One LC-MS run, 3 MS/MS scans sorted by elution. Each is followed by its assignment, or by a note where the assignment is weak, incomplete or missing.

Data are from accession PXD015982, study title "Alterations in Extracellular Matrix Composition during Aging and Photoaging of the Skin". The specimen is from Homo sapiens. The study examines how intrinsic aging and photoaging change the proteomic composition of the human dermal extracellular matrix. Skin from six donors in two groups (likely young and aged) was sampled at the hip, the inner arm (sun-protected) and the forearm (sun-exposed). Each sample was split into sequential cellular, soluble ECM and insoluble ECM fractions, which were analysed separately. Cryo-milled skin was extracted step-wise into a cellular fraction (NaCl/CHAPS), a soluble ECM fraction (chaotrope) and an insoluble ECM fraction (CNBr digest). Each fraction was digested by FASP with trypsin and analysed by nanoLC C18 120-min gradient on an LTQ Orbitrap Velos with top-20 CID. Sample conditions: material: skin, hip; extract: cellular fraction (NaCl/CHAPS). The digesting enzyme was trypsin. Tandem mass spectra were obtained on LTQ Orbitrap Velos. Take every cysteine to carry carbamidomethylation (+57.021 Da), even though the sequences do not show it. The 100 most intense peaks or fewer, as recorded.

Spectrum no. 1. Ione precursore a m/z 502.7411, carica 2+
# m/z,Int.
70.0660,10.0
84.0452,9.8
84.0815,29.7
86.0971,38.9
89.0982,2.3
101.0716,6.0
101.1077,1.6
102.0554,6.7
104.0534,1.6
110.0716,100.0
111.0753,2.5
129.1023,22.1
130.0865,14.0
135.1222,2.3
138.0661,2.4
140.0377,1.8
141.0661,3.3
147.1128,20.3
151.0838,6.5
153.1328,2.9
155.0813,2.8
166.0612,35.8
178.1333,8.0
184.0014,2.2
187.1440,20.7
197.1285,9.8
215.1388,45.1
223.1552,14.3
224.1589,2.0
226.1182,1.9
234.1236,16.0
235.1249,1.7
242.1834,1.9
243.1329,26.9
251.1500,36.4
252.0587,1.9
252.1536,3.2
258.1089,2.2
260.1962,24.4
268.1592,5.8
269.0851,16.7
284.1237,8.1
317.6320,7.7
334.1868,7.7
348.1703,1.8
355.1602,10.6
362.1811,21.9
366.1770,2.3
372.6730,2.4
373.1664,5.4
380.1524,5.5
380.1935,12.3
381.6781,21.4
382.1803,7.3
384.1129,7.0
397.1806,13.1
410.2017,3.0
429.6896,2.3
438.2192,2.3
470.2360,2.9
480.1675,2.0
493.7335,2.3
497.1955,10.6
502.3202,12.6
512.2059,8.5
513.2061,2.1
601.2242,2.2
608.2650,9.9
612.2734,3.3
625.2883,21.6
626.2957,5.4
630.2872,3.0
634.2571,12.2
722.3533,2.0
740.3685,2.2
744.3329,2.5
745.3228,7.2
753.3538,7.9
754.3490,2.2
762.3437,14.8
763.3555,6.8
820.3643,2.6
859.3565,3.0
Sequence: ELHLDNNK with a sodium ion in place of a proton (+21.982 Da); the site is not settled
Confidence: 90%
Close rivals: n/a
Neutral mass: 1003.468 Da
Peaks accounted for: Imm-E-18 (84.0452), Imm-K-17 (84.0815), Imm-L/I (86.0971), Imm-K (101.1077), a1 (102.0554), Imm-H (110.0716), Imm-H+i (111.0753), y1-18 (129.1023), y1-17 (130.0865), y1 (147.1128), a2 (215.1388), int LH-28 (223.1552), int LH-28+i (224.1589), b2 (243.1329), int LH (251.1500), int D(na)N (252.0587), int LH+i (252.1536), b3-18 (362.1811), b6^2 (372.6730), y6-17^2 (373.1664), b3 (380.1935), y6^2 (381.6781), y6^2+i (382.1803), b7^2 (429.6896), y7^2 (438.2192), precursor-18^2 (493.7335), y4 (512.2059), y4+i (513.2061), y5-17 (608.2650), b5-18 (612.2734), y5 (625.2883), y5+i (626.2957), b5 (630.2872), b6 (744.3329), y6-17 (745.3228), y6 (762.3437)

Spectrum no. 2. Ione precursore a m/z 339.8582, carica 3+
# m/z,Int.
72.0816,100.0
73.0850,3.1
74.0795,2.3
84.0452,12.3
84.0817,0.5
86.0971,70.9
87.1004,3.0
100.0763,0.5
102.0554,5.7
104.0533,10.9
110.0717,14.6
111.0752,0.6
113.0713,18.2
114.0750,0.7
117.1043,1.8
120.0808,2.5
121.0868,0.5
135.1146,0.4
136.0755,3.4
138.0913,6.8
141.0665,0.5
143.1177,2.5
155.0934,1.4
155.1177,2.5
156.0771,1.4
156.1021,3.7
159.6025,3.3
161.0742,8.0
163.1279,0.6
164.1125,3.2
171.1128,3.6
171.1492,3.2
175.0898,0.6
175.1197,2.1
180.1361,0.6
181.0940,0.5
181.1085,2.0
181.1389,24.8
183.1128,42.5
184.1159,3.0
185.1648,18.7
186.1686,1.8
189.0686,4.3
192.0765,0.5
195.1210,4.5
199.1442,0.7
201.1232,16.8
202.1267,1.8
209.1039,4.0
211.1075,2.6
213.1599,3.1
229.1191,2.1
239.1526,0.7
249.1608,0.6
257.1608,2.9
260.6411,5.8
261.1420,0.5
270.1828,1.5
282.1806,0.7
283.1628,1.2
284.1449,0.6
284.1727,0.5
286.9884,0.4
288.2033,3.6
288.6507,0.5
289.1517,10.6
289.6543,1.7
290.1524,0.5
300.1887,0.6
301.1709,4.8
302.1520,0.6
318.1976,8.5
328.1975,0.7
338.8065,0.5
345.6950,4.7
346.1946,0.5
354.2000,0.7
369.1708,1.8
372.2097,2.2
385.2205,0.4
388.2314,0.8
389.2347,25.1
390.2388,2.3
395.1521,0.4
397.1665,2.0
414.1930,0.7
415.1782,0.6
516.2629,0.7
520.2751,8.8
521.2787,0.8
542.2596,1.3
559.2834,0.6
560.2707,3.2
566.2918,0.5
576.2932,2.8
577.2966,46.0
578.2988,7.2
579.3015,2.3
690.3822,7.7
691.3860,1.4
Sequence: none found
Neutral mass: 1016.553 Da

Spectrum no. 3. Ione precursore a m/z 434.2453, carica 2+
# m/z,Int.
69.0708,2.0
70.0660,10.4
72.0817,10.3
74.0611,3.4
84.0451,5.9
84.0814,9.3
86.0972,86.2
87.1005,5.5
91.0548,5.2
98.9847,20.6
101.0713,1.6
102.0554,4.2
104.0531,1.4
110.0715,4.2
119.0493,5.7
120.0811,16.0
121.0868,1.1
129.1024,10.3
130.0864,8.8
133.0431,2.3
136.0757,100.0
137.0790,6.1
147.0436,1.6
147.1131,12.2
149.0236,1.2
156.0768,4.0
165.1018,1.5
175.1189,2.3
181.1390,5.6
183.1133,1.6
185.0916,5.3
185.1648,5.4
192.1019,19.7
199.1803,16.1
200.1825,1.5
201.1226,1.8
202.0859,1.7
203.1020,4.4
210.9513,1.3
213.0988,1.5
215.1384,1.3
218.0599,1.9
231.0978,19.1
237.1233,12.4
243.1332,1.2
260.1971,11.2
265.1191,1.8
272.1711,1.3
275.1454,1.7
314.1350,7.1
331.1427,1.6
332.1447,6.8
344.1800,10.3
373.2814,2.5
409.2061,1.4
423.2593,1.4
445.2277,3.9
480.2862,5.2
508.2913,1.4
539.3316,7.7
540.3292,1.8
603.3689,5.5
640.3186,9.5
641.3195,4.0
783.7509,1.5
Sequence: no reliable match
Neutral mass: 866.476 Da